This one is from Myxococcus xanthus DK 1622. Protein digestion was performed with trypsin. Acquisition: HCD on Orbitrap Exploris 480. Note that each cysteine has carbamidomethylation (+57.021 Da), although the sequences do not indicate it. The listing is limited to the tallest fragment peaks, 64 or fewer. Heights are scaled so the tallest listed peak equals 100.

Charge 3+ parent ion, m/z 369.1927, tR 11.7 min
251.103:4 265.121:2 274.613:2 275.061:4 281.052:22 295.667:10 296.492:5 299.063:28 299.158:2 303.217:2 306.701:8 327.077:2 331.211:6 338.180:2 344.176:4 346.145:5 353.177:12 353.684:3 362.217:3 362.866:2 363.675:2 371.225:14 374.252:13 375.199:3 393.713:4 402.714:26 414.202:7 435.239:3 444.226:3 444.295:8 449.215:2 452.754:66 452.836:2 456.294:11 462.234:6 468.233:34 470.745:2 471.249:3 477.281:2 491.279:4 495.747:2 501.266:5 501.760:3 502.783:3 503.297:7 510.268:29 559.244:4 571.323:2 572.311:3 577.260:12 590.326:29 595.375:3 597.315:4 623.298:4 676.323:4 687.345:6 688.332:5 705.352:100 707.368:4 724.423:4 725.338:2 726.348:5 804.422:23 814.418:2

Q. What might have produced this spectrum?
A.
- GIMVDSEARK (0.99)

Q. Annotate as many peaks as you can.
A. 303.217 y(2) +RK; 374.252 y(3) +A; 503.297 y(4) +E; 590.326 y(5) +S; 295.667 y(5) 2+; 705.352 y(6) +D; 353.177 y(6) 2+; 804.422 y(7) +V; 402.714 y(7) 2+; 468.233 y(8) 2+ +M; 572.311 y(5)-H2O; 687.345 y(6)-H2O; 688.332 y(6)-NH3; 344.176 y(6)-H2O 2+; 393.713 y(7)-H2O 2+; 346.145 MVD internal

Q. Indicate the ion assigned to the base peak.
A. The identity of the m/z 705.352 peak is y(6): the last 6 residues (DSEARK), charge 1+.

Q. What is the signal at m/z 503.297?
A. The peak at m/z 503.297 is the ion y(4), which here means the last 4 residues (EARK), charge 1+.

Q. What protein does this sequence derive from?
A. Small ribosomal subunit protein uS8 (rpsH, Q1D761), residues 117 to 126.

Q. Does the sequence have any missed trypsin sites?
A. 1 in total, after R9.